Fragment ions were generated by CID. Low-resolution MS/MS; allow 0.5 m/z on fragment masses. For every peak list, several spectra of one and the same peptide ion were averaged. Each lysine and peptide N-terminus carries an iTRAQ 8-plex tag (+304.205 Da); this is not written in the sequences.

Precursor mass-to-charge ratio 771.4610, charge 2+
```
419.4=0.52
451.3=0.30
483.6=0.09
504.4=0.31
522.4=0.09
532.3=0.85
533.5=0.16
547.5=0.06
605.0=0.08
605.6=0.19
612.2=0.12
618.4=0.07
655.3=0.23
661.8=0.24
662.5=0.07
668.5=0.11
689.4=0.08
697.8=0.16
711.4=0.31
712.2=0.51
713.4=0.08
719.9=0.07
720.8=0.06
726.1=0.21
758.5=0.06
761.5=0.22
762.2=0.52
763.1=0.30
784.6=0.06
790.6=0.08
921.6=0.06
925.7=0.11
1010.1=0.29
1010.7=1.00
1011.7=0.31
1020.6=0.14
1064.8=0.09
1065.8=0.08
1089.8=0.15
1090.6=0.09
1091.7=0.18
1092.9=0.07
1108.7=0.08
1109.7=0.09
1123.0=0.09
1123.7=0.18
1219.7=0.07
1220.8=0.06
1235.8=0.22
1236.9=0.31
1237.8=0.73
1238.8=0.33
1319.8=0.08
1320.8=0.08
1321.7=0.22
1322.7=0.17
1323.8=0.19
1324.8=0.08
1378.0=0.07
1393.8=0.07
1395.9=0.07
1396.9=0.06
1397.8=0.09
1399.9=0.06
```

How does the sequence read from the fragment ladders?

The neutral mass calculated from the precursor m/z 771.4610 and charge 2+ is 1540.907 Da.

y series | from C-terminus | start H2O + H+ (19.018):
y1 451.3: +432.3 = K(+304.21)
y2 522.4: +71.1 = A
y4 784.6: +262.2 = a gap that may be D + F, or D + M(+15.99), or M + M, or V + Y (this step gives no order)
y6 1010.7: +226.1 = a gap that may be E + P, or L/I + L/I (this step gives no order)
y7 1123.7: +113.0 = L/I
MH+ - last y ion: 418.2 = N with the terminal +304.21

Start at 1.007 (a proton) and follow the b series from the N-terminus:
b1 419.4: +418.4 = N with the terminal +304.21
b2 532.3: +112.9 = L/I
b4 758.5: +226.2 = a gap that may be E + P, or L/I + L/I (this step gives no order)
b5 921.6: +163.1 = Y
b6 1020.6: +99.0 = V
b7 1091.7: +71.1 = A
Gap between the last b ion and the whole peptide (MH+, less water): 432.2 = K(+304.21)

Result: NL<gap 226.2>YVAK, incomplete where a mass is shown. I and L are not distinguished.

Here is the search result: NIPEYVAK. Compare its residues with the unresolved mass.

226.2: PE, 226.095 by calculation
Calculated mass 1540.907 Da; observed 1540.907 Da.

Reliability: firm
Labelled peaks:
y6 1010.7
b2 532.3
prec-H2O^2 762.2
b1 419.4
a2 504.4
y6 isotope 1011.7
y1 451.3
y7 1123.7
b7 1091.7
b2 isotope 533.5
b6 1020.6
b3-NH3 612.2
y2 522.4
b7 isotope 1092.9
b5 921.6
y4 784.6
b4 758.5